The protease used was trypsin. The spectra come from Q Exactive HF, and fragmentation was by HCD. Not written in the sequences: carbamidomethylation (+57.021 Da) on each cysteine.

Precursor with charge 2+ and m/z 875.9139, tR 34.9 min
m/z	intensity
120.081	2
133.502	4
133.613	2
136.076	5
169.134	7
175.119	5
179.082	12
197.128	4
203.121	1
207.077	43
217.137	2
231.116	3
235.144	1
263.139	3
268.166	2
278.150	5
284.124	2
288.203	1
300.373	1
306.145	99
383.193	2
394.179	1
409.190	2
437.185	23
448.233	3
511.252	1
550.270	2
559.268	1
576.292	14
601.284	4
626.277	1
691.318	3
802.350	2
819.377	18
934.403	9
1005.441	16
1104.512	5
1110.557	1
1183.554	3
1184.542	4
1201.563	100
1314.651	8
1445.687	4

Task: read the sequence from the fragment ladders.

Precursor at m/z 875.9139 and 2+, hence neutral mass 1749.813 Da.

From the C-terminus, the y series, with water plus one proton (19.018) as its origin:
y1 175.119: +156.101 = R
y2 288.203: +113.084 = L/I
y3 448.233: +160.030 = C(+57.02)
y4 576.292: +128.059 = Q
y5 691.318: +115.026 = D
y6 819.377: +128.059 = Q
y7 934.403: +115.026 = D
y8 1005.441: +71.038 = A
y9 1104.512: +99.071 = V
y10 1201.563: +97.051 = P
y11 1314.651: +113.088 = L/I
y12 1445.687: +131.036 = M
What remains between the final y ion and the whole peptide (MH+)? 305.13 = a stretch that the mass alone does not identify

With a proton (1.007) as the starting point, the b ladder from the N-terminus reads:
b1 207.077: +206.070 = Y with the terminal +43.01
b2 306.145: +99.068 = V
b3 437.185: +131.040 = M
b4 550.270: +113.085 = L/I

With a calculated mass of 1749.818 Da, [+43.0058]-YVMLPVADQDQCIR is the matched peptide. The masses do not tell L from I, so that choice is not read from the ladders.

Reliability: 90%
Interpreted peaks:
mz,ion
136.076,imm Y
169.134,int PV-CO
175.119,y1
179.082,a1
197.128,int PV
203.121,int VM-CO
207.077,b1
231.116,int VM
268.166,int PVA
278.150,a2
288.203,y2
306.145,b2
383.193,int PVAD
409.190,a3
437.185,b3
448.233,y3
511.252,int PVADQ
550.270,b4
559.268,y4-NH3
576.292,y4
601.284,y10^2
626.277,int PVADQD
691.318,y5
802.350,y6-NH3
819.377,y6
934.403,y7
1005.441,y8
1104.512,y9
1183.554,y10-H2O
1184.542,y10-NH3
1201.563,y10
1314.651,y11
1445.687,y12